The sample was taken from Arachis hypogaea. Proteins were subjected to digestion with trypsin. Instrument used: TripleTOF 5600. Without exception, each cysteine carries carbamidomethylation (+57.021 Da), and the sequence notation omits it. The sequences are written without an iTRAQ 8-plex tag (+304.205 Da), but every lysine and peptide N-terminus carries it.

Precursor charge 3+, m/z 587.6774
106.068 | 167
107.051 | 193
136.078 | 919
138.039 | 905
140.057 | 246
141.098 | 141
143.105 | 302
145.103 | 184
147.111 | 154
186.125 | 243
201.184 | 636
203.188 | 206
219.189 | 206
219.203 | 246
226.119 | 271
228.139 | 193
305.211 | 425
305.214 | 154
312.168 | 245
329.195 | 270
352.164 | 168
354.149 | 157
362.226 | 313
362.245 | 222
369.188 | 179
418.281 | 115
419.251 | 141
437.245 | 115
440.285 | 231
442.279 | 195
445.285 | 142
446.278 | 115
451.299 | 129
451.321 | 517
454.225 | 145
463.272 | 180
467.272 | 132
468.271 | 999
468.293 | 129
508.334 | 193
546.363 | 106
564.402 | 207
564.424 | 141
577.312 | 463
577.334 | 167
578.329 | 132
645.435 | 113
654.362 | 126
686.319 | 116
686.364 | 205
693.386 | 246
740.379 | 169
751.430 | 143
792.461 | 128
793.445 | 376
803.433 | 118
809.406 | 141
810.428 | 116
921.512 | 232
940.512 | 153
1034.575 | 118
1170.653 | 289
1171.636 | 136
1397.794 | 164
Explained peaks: 451.32: y1 +K, 564.40: y2 +L, 468.27: b1 +Y, 693.39: b3 +PQ, 792.46: b4 +V, 921.51: b5 +E, 1034.58: b6 +I, 440.29: a1, 136.08: Y immonium, 305.21: whole tag
Rank 1: YPQVEIYLK
Match probability: 50%
Other candidates: YPQVELYLK [50%]
Observed mass: 1760.010 Da